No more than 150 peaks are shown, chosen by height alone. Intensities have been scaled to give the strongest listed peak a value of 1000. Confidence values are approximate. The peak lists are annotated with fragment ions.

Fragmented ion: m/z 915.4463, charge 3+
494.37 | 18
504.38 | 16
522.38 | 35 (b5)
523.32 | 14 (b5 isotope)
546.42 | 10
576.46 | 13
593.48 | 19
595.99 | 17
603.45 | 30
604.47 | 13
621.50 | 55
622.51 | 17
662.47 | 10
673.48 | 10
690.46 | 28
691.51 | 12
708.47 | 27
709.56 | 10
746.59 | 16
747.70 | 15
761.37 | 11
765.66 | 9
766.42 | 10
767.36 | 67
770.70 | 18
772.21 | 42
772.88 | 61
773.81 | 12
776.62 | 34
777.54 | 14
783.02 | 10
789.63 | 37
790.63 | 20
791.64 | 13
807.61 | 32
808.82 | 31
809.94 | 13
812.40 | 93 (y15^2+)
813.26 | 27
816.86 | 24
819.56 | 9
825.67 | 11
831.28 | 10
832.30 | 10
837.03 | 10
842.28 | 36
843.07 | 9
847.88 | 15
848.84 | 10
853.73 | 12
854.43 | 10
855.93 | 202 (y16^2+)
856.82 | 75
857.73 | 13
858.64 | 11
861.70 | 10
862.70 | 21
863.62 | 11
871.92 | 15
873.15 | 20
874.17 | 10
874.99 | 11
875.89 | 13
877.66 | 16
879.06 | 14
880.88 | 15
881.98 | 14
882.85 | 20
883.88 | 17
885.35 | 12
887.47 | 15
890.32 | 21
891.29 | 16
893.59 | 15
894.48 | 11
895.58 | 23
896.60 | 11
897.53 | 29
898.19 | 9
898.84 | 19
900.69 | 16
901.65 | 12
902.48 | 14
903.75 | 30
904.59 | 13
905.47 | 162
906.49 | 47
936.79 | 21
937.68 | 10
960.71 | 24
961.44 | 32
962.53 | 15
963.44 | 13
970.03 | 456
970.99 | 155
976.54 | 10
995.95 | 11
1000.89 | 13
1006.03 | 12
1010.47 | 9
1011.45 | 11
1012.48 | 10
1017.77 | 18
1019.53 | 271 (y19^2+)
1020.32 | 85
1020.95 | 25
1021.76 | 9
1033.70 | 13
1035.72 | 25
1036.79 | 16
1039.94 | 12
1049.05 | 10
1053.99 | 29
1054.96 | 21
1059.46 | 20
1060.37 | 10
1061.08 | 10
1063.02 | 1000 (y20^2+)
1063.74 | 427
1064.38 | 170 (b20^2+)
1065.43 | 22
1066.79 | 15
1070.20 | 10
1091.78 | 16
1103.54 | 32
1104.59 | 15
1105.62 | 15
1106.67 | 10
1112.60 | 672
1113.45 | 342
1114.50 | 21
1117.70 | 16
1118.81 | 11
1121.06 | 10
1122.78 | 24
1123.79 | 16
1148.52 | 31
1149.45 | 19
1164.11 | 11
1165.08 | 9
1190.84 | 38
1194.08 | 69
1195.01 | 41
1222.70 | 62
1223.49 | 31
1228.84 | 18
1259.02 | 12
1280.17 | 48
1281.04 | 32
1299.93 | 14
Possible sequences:
#1 GEDGYVSVEVSPLLAHETDETLNAAK | 0.99
Mods: none
Molecular formula: C118H186N30O45
Share of listed intensity explained: 26%
Bonds covered: 6 of 25
Stretches of unproven order: G1-Y5, V8-V10, P12-E20, T21-K26

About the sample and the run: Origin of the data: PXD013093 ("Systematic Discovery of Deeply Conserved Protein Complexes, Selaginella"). Material from Selaginella moellendorffii was analysed. Native extract in Tris/NaCl/NP40 buffer; SEC or triple-column ion exchange (PolyWax, PolyWax, PolyCAT) HPLC fractionation; SP3 or ultrafiltration buffer exchange, reduction/alkylation, trypsin digest, C18 desalting; 75 min data-dependent LC-MS/MS on Orbitrap Fusion/Lumos. Experimental condition: run type: fraction series; material: green tissue; extract: native protein extract, size exclusion chromatography; fraction: SEC fraction 26. The peptides come from proteins digested with trypsin. Acquired on Orbitrap Fusion Lumos. Fragment masses are of low resolution, good to about 0.5 m/z.